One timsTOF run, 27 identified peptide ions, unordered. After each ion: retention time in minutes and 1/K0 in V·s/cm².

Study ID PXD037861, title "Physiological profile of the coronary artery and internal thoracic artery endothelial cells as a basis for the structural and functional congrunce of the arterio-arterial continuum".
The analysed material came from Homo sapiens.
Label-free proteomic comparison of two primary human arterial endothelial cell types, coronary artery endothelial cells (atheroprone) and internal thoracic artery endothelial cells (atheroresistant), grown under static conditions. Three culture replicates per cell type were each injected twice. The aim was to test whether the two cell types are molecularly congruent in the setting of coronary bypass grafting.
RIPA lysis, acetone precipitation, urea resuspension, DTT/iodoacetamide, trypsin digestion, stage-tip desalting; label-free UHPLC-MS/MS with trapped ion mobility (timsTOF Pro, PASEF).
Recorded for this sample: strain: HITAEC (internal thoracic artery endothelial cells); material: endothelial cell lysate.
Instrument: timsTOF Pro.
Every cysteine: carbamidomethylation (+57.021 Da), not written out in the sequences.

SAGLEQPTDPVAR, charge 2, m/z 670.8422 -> 1/K0 0.952, RT 13.7 min
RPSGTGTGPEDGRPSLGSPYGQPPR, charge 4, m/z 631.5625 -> 1/K0 0.937, RT 13.8 min
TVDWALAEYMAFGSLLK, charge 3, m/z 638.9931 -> 1/K0 0.939, RT 46.9 min
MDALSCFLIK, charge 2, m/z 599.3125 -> 1/K0 0.907, RT 32.7 min
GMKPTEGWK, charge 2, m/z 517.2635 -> 1/K0 0.855, RT 9.6 min
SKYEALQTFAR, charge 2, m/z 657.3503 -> 1/K0 0.973, RT 16.3 min
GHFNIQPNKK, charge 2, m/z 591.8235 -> 1/K0 0.911, RT 7.6 min
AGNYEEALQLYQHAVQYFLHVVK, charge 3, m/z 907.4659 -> 1/K0 1.119, RT 46.7 min
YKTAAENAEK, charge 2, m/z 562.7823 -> 1/K0 0.858, RT 5.8 min
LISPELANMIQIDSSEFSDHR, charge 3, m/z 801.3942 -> 1/K0 1.026, RT 36.6 min
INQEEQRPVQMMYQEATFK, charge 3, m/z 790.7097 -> 1/K0 0.922, RT 24.0 min
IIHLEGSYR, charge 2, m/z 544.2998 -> 1/K0 0.886, RT 13.5 min
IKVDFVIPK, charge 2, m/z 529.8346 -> 1/K0 0.901, RT 24.1 min
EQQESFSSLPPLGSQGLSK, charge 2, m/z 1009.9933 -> 1/K0 1.186, RT 26.3 min
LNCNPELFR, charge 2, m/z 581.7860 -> 1/K0 0.902, RT 18.4 min
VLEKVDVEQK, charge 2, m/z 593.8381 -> 1/K0 0.960, RT 10.0 min
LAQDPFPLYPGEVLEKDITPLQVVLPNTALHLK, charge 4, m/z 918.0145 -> 1/K0 1.079, RT 44.7 min
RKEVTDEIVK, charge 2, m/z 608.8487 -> 1/K0 0.919, RT 8.0 min
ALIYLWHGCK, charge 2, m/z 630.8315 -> 1/K0 0.974, RT 23.7 min
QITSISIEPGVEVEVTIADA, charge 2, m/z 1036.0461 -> 1/K0 1.197, RT 41.7 min
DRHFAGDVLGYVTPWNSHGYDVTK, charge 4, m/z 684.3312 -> 1/K0 0.946, RT 29.3 min
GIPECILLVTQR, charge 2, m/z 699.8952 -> 1/K0 1.000, RT 31.5 min
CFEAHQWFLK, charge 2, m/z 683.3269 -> 1/K0 0.996, RT 23.9 min
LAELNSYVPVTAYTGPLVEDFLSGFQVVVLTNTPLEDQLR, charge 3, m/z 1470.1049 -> 1/K0 1.252, RT 47.6 min
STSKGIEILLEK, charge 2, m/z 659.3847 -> 1/K0 0.961, RT 40.0 min
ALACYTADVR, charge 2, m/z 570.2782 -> 1/K0 0.893, RT 14.8 min
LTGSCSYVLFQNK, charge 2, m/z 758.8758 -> 1/K0 1.031, RT 22.4 min